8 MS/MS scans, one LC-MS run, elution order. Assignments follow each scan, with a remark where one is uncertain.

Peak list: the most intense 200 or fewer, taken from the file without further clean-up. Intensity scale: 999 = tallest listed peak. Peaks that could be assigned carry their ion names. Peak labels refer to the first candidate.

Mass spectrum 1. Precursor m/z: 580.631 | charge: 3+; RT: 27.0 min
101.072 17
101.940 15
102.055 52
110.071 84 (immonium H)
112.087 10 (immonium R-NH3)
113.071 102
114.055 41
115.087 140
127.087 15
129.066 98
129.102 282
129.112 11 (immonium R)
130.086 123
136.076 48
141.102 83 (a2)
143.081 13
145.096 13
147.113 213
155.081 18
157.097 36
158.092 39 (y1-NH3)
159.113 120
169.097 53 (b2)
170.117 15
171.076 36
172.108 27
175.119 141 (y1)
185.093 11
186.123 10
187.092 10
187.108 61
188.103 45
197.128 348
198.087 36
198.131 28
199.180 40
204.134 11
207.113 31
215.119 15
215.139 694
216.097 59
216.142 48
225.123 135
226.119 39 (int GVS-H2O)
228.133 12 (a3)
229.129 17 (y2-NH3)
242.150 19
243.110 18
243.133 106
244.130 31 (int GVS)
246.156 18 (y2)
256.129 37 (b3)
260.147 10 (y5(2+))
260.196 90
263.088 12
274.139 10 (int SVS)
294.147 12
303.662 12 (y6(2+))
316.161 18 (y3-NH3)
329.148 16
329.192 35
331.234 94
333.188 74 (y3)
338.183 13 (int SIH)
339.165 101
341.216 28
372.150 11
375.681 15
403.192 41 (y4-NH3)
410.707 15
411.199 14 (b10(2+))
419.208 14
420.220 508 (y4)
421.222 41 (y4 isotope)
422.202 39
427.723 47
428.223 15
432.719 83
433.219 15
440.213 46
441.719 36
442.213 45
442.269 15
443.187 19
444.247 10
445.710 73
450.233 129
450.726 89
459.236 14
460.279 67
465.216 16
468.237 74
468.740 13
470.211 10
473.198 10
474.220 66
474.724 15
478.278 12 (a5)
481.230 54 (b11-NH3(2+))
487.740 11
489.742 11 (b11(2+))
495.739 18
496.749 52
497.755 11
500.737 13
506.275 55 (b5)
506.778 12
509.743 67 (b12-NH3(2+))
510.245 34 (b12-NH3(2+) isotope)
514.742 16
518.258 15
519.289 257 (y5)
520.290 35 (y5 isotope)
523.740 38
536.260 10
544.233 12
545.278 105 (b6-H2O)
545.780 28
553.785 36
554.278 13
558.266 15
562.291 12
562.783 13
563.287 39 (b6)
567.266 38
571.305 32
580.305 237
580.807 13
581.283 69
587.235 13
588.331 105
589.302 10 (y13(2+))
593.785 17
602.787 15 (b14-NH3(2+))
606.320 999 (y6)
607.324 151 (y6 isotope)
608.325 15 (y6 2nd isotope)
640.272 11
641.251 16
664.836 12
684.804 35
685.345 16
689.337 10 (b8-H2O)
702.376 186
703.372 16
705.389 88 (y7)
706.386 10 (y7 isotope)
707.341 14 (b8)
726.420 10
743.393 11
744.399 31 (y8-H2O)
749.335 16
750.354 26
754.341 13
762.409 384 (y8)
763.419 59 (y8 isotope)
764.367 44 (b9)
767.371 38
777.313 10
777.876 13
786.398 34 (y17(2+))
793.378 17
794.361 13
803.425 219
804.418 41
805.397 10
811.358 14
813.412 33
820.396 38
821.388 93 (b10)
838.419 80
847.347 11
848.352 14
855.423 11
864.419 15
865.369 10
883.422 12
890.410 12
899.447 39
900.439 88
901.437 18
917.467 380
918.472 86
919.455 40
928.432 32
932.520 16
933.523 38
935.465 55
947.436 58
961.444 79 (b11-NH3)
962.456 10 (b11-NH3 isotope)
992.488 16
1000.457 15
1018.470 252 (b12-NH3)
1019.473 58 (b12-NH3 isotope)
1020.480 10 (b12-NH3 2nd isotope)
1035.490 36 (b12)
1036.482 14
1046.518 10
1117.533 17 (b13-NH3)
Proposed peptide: APSIHGGSGGR[+0.9840]GVSVSSAR
Est. probability: 0.90
Bond coverage: 15 of 18; Neutral mass: 1738.871 Da; Residues whose order the peaks leave open: A1-P2, I4-H5, G7-S8

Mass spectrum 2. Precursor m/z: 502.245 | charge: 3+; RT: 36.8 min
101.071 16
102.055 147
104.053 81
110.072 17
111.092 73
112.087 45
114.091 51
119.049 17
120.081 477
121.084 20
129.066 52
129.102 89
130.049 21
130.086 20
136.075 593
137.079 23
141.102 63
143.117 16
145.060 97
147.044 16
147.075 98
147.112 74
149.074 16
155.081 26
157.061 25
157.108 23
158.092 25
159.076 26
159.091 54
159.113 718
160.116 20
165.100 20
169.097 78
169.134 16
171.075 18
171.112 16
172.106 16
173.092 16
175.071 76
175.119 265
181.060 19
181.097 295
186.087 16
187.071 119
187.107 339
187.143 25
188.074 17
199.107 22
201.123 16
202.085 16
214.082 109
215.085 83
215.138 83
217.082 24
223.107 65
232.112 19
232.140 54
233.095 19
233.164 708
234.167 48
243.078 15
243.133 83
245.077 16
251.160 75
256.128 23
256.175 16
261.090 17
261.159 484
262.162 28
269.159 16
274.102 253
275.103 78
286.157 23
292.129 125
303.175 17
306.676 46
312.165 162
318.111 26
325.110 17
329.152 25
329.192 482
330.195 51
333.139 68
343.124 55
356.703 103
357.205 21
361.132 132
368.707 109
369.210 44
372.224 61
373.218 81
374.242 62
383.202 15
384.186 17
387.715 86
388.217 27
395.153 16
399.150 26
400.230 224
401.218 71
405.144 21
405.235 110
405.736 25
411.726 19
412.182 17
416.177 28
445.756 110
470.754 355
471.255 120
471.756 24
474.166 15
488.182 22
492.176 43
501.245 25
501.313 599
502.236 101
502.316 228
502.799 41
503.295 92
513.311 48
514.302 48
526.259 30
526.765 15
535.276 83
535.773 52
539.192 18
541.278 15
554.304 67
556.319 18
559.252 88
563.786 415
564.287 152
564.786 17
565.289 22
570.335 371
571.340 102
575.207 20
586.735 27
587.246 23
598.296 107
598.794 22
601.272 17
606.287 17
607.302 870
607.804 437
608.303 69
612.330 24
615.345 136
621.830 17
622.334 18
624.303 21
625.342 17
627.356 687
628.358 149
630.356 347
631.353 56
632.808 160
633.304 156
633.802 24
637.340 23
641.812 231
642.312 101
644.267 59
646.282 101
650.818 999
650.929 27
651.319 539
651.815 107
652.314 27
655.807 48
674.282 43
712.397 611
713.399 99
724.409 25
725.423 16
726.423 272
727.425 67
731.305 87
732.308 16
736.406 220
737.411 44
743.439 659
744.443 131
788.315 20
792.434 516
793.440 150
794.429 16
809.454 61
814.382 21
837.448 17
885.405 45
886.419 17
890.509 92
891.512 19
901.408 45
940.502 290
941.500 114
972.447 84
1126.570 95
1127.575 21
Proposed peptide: none found
Neutral mass: 1503.713 Da

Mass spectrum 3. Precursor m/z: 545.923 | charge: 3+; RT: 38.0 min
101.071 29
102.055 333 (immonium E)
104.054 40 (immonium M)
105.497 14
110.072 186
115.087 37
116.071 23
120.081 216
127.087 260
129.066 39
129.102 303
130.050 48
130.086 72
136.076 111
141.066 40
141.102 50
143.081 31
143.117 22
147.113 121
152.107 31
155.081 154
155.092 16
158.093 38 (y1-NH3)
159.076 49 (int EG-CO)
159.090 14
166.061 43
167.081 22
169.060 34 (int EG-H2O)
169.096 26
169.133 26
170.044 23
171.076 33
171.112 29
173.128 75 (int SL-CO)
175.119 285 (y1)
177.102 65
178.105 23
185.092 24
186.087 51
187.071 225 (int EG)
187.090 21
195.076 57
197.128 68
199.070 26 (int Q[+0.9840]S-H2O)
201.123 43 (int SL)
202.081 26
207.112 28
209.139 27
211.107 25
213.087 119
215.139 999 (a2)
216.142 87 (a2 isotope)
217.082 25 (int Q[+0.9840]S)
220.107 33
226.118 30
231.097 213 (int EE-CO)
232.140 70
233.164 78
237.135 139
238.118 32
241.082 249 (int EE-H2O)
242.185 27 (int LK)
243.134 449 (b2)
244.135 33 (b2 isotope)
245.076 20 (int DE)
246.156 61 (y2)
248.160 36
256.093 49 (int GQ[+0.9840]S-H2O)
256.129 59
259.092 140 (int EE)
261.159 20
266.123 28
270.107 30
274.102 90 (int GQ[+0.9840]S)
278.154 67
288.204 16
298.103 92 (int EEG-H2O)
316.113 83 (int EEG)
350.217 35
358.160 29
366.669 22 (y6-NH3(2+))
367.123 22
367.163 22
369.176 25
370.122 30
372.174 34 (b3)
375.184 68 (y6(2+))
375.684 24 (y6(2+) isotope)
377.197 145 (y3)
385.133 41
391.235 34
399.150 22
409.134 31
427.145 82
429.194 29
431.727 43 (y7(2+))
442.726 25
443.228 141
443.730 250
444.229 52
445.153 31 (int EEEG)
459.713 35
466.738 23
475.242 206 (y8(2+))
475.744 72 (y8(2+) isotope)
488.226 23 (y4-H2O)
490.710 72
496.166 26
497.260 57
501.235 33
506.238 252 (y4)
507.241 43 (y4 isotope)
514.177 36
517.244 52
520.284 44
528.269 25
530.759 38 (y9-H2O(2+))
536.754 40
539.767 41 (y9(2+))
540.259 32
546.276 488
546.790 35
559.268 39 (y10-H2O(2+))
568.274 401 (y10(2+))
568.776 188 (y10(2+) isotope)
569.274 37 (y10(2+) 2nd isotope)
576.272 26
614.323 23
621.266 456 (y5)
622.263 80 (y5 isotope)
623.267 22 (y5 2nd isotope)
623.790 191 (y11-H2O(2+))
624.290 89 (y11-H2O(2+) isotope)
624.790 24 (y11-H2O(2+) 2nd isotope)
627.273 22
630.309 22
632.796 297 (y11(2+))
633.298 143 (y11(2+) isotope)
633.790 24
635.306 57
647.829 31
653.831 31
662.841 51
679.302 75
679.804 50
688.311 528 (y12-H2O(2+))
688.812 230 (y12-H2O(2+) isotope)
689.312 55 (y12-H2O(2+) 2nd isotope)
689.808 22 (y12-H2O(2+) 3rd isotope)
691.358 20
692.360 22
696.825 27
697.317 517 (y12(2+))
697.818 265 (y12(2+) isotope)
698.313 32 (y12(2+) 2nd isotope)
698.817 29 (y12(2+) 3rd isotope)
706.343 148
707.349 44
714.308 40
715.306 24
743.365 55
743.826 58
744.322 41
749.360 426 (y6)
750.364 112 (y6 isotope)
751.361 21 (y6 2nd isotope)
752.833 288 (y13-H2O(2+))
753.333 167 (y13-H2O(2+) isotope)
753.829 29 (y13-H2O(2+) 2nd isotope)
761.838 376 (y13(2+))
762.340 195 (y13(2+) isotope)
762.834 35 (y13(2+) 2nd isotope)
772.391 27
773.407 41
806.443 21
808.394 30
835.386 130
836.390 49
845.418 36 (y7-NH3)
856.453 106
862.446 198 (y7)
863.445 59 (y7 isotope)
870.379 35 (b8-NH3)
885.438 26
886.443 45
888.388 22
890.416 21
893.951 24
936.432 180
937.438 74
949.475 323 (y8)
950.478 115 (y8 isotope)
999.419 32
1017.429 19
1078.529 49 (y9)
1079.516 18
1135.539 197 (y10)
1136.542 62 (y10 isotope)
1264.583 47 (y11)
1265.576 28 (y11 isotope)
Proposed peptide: LEEEGQ[+0.9840]SLKDEMAR
Est. probability: 0.99
Bond coverage: 13 of 13; Neutral mass: 1634.747 Da; Residues whose order the peaks leave open: none

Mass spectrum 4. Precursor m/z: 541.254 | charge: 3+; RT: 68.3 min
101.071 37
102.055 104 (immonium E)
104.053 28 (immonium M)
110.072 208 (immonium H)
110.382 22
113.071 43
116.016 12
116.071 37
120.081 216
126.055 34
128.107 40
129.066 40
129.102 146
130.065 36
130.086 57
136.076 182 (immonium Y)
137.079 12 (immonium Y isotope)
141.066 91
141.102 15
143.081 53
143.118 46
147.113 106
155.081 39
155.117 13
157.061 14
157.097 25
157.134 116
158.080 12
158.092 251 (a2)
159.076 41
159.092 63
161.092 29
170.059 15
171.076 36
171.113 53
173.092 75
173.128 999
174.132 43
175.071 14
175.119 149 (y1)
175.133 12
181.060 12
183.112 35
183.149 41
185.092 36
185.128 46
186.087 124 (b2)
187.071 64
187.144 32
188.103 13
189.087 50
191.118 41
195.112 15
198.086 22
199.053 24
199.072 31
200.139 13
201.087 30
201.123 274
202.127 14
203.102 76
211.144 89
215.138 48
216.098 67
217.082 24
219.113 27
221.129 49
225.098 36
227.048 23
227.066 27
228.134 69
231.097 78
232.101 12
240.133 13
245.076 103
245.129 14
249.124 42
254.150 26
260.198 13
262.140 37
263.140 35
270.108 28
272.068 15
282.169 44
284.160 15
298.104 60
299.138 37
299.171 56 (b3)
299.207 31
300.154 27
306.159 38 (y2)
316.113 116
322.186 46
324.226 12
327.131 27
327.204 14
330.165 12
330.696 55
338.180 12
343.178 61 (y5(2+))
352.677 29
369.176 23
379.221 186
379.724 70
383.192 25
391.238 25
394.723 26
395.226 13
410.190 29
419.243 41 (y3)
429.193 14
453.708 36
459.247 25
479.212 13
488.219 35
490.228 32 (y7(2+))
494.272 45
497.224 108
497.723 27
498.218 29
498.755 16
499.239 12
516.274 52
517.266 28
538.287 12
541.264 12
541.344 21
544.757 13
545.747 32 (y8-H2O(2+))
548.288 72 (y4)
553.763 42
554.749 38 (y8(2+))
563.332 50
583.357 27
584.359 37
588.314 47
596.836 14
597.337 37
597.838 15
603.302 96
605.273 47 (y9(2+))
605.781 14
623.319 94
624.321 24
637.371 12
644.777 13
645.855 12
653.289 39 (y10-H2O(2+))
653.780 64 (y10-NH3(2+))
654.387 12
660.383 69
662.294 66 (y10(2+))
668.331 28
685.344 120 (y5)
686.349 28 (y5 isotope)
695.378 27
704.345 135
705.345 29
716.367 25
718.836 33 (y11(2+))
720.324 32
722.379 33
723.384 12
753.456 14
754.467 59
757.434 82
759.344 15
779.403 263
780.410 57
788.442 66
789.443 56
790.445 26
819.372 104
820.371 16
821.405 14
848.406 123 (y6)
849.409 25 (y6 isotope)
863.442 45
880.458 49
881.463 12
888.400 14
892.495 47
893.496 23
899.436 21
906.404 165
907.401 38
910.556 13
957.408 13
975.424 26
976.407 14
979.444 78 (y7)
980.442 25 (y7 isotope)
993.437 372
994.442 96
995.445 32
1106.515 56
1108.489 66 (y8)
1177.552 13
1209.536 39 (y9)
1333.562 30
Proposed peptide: NAINTEMYHEIMR
Est. probability: 0.90
Bond coverage: 11 of 12; Neutral mass: 1620.740 Da; Residues whose order the peaks leave open: N1-A2

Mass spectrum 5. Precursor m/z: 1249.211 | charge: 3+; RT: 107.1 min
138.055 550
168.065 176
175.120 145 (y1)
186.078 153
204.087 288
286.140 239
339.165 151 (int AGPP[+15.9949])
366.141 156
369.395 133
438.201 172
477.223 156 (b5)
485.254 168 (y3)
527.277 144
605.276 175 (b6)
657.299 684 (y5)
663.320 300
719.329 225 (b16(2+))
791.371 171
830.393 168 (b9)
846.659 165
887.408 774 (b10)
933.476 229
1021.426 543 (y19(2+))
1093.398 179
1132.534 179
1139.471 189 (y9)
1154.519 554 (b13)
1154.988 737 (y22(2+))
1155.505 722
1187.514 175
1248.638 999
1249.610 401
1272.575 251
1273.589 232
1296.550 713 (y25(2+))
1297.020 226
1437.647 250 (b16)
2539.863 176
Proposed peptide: GPQGHQGPAGPP[+15.9949]GP[+15.9949]P[+15.9949]GP[+15.9949]PGP[+15.9949]PGVSGGGYDFGYDGDFYR
Est. probability: 0.10
Lower-ranked matches: GPQGHQGPAGP[+15.9949]PGP[+15.9949]P[+15.9949]GPP[+15.9949]GP[+15.9949]PGVSGGGYDFGYDGDFYR (0.10); GPQGHQGPAGP[+15.9949]PGP[+15.9949]P[+15.9949]GP[+15.9949]PGPP[+15.9949]GVSGGGYDFGYDGDFYR (0.10)
Neutral mass: 3744.611 Da

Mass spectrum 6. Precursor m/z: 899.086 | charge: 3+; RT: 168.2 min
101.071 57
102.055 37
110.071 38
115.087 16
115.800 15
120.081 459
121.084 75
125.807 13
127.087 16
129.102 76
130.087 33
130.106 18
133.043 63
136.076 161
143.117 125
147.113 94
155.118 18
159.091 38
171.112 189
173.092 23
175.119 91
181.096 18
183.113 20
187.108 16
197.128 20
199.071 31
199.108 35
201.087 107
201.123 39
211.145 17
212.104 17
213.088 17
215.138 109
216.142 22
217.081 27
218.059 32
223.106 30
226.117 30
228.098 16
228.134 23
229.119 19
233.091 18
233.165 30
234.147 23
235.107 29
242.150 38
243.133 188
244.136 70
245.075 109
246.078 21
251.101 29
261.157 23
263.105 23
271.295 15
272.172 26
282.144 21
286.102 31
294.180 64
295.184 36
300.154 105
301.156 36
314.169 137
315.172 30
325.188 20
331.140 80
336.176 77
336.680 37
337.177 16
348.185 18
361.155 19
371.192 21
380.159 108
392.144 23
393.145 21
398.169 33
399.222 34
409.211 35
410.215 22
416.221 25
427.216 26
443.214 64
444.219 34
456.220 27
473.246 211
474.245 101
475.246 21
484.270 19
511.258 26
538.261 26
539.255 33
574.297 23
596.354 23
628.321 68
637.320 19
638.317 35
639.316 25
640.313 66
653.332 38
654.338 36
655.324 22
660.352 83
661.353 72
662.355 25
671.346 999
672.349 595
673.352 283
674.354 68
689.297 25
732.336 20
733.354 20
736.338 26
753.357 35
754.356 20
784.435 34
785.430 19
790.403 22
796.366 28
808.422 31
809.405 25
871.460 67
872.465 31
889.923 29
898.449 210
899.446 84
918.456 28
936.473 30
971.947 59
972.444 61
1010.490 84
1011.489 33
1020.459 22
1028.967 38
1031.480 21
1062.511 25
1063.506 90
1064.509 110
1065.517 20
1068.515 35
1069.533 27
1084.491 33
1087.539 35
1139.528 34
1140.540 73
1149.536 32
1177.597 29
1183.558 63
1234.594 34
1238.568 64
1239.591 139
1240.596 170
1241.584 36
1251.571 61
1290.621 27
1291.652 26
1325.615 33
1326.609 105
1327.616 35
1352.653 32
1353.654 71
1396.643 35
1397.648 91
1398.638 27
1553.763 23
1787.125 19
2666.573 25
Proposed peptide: no confident match
Neutral mass: 2694.236 Da

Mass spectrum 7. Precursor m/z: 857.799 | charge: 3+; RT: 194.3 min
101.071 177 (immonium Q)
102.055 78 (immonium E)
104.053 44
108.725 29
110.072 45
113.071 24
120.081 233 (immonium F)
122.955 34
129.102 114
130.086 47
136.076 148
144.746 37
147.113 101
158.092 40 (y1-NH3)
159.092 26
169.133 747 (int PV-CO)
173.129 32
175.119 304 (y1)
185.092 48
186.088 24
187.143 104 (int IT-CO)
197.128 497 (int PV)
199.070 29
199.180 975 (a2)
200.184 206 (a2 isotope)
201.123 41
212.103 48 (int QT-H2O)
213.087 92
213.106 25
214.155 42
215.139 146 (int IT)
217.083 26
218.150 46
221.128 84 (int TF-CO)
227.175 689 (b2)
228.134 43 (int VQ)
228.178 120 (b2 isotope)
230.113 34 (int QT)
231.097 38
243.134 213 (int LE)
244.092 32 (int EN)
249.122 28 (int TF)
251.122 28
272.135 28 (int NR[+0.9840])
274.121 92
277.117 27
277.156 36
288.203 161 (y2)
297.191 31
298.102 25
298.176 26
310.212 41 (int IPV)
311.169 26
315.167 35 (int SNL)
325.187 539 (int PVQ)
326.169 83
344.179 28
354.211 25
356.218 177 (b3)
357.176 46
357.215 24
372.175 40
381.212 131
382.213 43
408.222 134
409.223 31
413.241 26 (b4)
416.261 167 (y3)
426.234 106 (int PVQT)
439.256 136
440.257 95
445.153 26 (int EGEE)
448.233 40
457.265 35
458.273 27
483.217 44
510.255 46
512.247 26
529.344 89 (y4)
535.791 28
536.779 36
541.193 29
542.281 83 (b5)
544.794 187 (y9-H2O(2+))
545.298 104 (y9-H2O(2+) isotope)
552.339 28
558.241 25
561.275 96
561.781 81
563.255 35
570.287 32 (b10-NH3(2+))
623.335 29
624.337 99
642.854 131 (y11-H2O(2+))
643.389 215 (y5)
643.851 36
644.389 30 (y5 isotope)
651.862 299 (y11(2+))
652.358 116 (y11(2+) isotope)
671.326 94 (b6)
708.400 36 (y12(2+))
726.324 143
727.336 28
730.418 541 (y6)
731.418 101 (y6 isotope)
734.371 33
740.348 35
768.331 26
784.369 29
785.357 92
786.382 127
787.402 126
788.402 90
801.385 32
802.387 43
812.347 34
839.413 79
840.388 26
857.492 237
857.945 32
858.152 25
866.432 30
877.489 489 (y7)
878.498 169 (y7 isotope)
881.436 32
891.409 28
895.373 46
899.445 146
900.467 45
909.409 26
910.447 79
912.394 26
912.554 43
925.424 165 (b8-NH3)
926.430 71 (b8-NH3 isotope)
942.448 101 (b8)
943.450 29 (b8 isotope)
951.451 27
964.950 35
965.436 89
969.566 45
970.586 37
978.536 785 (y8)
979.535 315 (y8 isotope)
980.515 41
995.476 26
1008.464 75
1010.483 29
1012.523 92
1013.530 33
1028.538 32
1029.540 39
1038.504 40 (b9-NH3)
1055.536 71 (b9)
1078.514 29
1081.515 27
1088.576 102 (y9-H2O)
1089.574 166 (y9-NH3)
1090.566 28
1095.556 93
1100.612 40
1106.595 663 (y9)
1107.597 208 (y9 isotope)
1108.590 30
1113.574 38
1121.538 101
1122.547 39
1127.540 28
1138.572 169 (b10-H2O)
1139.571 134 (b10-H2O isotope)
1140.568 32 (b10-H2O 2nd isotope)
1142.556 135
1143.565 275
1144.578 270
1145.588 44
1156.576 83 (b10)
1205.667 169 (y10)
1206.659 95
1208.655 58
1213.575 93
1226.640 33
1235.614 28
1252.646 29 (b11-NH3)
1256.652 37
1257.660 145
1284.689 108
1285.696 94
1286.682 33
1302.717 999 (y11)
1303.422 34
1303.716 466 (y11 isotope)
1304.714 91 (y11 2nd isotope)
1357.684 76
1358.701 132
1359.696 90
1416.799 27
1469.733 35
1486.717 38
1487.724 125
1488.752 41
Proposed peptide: LLEGEENR[+0.9840]ITIPVQTFSNLQIR
Est. probability: 0.90
Bond coverage: 19 of 21; Neutral mass: 2570.375 Da; Residues whose order the peaks leave open: N7-R8

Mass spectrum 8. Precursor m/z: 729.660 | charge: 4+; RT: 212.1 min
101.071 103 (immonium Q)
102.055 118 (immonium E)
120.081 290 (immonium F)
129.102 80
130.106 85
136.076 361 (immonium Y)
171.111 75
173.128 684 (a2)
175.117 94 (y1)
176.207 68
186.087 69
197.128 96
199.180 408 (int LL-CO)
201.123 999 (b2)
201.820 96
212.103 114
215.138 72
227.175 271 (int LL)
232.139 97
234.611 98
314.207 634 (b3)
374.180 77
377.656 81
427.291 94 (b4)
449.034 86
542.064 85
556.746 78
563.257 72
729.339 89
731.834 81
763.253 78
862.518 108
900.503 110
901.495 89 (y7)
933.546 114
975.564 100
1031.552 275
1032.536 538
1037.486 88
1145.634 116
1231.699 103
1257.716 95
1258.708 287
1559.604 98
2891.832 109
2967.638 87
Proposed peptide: TVLLLADQM[+15.9949]ISRIEYIHSKNFIHR with an M+2 precursor
Est. probability: 0.75
Neutral mass: 2914.611 Da (M+2 peak)

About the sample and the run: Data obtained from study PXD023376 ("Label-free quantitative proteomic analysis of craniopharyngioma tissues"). The sample originates from Homo sapiens. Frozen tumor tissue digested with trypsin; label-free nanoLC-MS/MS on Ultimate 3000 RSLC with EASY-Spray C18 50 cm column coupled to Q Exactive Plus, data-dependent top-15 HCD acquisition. Sample conditions: material: tumor tissue; clinical group: adamantinomatous craniopharyngioma. Protease for the digest: trypsin. Fragmentation by HCD; spectra measured on Q Exactive Plus.